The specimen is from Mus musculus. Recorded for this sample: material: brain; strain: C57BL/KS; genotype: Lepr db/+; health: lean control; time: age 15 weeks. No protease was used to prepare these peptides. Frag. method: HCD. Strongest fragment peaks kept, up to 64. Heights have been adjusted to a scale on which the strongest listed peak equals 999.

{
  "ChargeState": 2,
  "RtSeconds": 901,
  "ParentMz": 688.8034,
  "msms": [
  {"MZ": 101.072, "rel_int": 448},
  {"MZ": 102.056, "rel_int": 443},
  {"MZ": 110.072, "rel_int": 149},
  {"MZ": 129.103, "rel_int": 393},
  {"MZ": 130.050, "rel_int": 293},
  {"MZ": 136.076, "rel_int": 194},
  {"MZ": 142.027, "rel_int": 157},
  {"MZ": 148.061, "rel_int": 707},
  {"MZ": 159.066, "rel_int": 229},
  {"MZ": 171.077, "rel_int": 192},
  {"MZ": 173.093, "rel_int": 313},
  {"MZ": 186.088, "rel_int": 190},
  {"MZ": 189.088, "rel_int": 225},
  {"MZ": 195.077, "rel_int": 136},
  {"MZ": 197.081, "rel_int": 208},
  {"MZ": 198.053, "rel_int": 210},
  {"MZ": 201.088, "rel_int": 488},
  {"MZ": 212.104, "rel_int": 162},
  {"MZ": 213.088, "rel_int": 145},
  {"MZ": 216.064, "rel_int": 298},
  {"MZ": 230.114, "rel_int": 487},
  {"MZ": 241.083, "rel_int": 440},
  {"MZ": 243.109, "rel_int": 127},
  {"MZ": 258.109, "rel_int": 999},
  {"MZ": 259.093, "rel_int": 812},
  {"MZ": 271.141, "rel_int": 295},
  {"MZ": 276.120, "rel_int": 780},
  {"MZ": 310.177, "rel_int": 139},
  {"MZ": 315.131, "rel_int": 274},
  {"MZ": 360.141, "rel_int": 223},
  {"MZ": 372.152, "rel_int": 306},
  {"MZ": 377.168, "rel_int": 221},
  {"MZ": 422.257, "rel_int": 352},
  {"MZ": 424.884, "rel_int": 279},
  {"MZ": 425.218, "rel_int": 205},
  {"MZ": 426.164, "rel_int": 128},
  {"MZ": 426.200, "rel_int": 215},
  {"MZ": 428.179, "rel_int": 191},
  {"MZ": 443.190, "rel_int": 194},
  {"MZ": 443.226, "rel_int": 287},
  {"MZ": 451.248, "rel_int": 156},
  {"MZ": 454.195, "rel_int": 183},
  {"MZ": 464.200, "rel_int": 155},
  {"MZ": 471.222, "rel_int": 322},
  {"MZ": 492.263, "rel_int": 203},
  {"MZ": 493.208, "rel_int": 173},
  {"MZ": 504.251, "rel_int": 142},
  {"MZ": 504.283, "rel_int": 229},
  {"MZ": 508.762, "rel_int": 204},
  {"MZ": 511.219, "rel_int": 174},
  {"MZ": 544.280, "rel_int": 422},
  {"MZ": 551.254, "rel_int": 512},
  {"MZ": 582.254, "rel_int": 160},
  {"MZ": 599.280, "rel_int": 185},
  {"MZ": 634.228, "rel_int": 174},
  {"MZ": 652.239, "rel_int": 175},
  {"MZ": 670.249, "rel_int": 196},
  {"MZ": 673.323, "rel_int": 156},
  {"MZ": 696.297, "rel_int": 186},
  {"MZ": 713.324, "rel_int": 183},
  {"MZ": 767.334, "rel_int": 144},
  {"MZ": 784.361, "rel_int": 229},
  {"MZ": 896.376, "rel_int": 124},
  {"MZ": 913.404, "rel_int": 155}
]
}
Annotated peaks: {"y2-H2O": 258.109, "y2-NH3": 259.093, "y2": 276.120, "y1": 148.061, "b2": 201.088, "int. TQ": 230.114, "Q immonium": 101.072, "E immonium": 102.056, "b5": 471.222, "a2": 173.093, "b4": 372.152, "int. NGV": 271.141, "y1-H2O": 130.050, "a5": 443.226, "b3": 315.131, "b8": 784.361, "int. ST": 189.088, "y3-NH3": 360.141, "y3": 377.168, "int. QNAE": 443.190, "int. ST-H2O": 171.077, "int. NA": 186.088, "b7-NH3": 696.297, "b6": 599.280, "b5-NH3": 454.195, "b7": 713.324, "int. TQ-H2O": 212.104, "b6-NH3": 582.254, "y4": 464.200, "b9": 913.404, "b8-NH3": 767.334, "int. QN": 243.109, "b9-NH3": 896.376}
Putative IDs:
1) AENGVQNAESTQE - confident, 99%
PTMs: none; Calculated mass: 1375.5852 Da; Mass error: +5.1 ppm; Intensity explained: 60%; Cleavages seen: 11 of 12; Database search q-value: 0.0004; Observed mass: 1375.592 Da